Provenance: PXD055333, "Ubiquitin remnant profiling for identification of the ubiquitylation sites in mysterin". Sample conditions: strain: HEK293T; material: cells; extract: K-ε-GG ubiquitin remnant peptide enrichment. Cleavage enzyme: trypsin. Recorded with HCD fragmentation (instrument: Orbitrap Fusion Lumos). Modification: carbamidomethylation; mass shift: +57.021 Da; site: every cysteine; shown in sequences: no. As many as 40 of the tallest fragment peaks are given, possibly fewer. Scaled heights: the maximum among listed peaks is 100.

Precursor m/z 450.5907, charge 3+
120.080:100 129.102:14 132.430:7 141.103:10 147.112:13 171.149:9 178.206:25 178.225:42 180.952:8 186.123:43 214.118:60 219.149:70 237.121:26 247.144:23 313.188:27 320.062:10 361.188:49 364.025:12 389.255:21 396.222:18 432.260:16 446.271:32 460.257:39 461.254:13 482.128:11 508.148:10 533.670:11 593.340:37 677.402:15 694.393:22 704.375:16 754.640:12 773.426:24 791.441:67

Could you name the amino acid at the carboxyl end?
The residue is lysine (K).

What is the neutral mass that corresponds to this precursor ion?
Mass (neutral) 1348.750 Da, computed as (m/z − 1.00728) × 3.

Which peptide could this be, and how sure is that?
FVNVVPTFGK(gg)K
Estimated probability: 99%

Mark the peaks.
y1 +K at 147.112 | y2 +K(gg) at 389.255 | y3 +G at 446.271 | y4 +F at 593.340 | y5 +T at 694.393 | y6 +P at 791.441 | y6 2+ at 396.222 | b2 +FV at 247.144 | b3 +N at 361.188 | b4 +V at 460.257 | y1-H2O at 129.102 | y6-H2O at 773.426 | a2 at 219.149 | a4 at 432.260 | VN-CO internal at 186.123 | VN internal at 214.118 | VNV internal at 313.188 | Imm-F at 120.080

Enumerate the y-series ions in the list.
y1, y2, y3, y4, y5 and y6.

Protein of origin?
Ubiquitin-like FUBI-ribosomal protein eS30 fusion protein (FAU, P62861), residues 116 to 126.